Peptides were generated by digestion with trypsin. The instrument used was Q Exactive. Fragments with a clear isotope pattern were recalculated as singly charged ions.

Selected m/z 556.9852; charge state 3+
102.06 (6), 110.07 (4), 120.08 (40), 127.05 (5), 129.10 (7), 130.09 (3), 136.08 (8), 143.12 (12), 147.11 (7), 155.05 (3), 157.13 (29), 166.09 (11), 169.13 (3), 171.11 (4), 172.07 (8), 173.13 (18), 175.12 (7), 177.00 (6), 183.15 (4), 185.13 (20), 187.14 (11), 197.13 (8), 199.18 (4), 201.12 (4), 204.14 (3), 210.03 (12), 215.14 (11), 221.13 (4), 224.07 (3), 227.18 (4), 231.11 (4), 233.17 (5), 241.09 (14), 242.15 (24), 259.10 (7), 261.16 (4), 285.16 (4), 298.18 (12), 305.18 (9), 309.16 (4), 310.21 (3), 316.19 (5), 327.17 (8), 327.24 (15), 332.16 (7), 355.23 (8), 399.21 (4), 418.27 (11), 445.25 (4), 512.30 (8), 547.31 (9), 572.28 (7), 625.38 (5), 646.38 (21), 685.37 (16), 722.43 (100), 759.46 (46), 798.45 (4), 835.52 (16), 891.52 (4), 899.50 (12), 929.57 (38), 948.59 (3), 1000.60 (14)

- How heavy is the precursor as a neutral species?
  1667.934 Da, obtained as 3 × (m/z − 1.00728).

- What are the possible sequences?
  1) GNSIFTTLLPLLHSR: firm, 99%

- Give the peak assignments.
  y6 722.43 | immonium F 120.08 | y7 835.52 | b3-H2O 241.09 | TTL-H2O internal 298.18 | b2 172.07 | y4 512.30 | b3 259.10 | y1 175.12 | TTL internal 316.19 | y5 625.38 | immonium H 110.07 | y3 399.21 | a3 231.11 | b2-NH3 155.05